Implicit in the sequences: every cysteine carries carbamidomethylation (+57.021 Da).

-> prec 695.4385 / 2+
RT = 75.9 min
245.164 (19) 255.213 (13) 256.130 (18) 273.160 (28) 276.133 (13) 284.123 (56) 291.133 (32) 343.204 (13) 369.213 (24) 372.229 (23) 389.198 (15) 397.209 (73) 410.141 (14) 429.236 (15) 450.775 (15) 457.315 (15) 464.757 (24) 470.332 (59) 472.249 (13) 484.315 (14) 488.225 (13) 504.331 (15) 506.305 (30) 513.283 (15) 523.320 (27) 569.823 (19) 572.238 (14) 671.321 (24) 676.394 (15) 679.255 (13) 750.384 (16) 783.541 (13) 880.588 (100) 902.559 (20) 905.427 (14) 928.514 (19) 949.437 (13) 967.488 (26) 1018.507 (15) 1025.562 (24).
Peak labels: 256.130 a3 | 284.123 b3 | 369.213 a4 | 397.209 b4 | 470.332 y4 | 783.541 y7 | 880.588 y8
Ranked matches: {"[Delta:H(2)C(2)]-EAGLIPTLVPLIK": "toss-up, 40%", "something unlisted": "toss-up, 60%"}

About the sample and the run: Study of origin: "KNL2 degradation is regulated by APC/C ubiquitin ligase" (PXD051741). The sample was taken from Arabidopsis thaliana. The sample: extract: IgG bead affinity purification, in-gel tryptic digest. Protein digestion was performed with trypsin. The spectra were recorded on maXis.